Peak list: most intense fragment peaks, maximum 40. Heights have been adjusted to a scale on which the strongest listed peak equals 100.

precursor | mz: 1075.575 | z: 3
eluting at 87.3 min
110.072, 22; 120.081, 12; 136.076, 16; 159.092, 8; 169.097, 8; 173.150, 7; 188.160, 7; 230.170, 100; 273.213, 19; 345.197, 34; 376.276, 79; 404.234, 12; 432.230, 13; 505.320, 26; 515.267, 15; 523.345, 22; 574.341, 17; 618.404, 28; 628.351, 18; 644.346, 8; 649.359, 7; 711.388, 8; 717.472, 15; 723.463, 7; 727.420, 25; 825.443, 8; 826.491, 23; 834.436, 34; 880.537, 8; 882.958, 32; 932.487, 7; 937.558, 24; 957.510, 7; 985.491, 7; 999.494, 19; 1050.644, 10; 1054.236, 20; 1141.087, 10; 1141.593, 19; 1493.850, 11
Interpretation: (tmt)-DSM(ox)IVVWERPASDGGSEILGYVLEK(tmt)
Confidence: probable, 90%
Alternative assignments: nothing close
Modifications: a TMT 6/10/11-plex tag on the N-terminus, oxidation on M3 and a TMT 6/10/11-plex tag on K25; Molecular formula: C138[13C]8H232N32[15N]2O45S; Share of listed intensity explained: 63%; Bond coverage: 10 of 24; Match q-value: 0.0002; Protein: Titin (Ttn, A2ASS6); Residues: 24540-24564; Organism: Mus musculus
Labelled peaks: 230.170 is tag ion; 376.276 is y1+; 345.197 is b1+; 618.404 is y3+; 505.320 is y2+; 727.420 is b5-CH4SO+; 937.558 is y6+; 826.491 is b6-CH4SO+; 1054.236 is p-CH4SO+++; 628.351 is b4-CH4SO+; 136.076 is imm Y; 717.472 is y4+; 515.267 is b3-CH4SO+; 432.230 is b2+; 404.234 is a2+; 1493.850 is y12+; 1050.644 is y7+; 159.092 is imm W; 880.537 is y5+

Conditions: Material from Mus musculus was analysed. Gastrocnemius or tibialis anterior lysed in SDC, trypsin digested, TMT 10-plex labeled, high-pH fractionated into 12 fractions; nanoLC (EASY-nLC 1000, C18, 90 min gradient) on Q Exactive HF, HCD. Recorded for this sample: material: skeletal muscle. Proteolytic enzyme: trypsin. What were the spectra measured on? Q Exactive HF.